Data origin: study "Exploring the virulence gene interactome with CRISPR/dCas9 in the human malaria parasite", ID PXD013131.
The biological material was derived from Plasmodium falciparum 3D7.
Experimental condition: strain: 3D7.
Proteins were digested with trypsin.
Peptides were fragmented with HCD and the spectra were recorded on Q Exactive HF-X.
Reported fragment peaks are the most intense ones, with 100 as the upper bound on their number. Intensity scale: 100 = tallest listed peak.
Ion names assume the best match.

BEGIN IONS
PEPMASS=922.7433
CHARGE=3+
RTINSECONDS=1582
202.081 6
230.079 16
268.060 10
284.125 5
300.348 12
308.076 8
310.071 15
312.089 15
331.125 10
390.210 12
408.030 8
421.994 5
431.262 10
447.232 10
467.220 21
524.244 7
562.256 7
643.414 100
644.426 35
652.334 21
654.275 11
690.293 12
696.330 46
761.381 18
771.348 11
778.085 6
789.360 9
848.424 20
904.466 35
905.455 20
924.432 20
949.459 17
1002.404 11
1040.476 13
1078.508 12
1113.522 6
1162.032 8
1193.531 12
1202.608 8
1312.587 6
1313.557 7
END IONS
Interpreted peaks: 390.210 y3 +TNR, 761.381 y7, 848.424 y8 +S, 949.459 y9 +T, 1078.508 y10 +E, 1193.531 y11 +D, 1040.476 y19++, 230.079 b2 +ND, 331.125 b3 +T, 924.432 y17-NH3++, 1313.557 b12-H2O, 202.081 a2
Proposed sequence: NDTNNQTNDLNSNKDETSGSQVTNR [90%]
PTMs: none
Formula: C105H172N38O50
Monoisotopic mass: 2765.2084 Da
Error: -0.1 ppm
Share of listed intensity explained: 25%
Bond coverage: 9 of 24
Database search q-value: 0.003
Organism: Plasmodium falciparum
Order not fixed by the main ion series: N1-D2, N4-Q6, T7-K14, G19-V22, T23-R25